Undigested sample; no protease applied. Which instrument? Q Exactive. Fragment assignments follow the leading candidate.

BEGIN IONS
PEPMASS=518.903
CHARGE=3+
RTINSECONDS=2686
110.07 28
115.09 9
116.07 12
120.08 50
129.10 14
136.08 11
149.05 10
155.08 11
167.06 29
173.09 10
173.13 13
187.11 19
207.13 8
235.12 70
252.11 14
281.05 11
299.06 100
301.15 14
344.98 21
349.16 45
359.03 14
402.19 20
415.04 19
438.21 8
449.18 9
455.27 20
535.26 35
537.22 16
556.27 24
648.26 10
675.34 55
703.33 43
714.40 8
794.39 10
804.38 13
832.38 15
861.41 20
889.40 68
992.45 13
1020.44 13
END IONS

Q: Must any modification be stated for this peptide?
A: The answer is no.

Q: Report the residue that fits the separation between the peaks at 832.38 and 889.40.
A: A difference of 57.02 is observed; it matches glycine (G), residue mass 57.02.

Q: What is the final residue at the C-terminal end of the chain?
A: Alanine, symbol A.

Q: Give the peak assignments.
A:
  187.11 y2 +PA
  301.15 y3 +N
  438.21 y4 +H
  535.26 y5 +P
  402.19 b4
  556.27 b6 +PG
  703.33 b7 +F
  832.38 b8 +E
  889.40 b9 +G
  1020.44 b10 +M
  675.34 a7
  804.38 a8
  861.41 a9
  992.45 a10
  349.16 internal PHN
  110.07 H immonium
  120.08 F immonium

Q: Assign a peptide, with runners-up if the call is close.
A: GGMRPGFEGMPHNPA
Confidence: high, 99%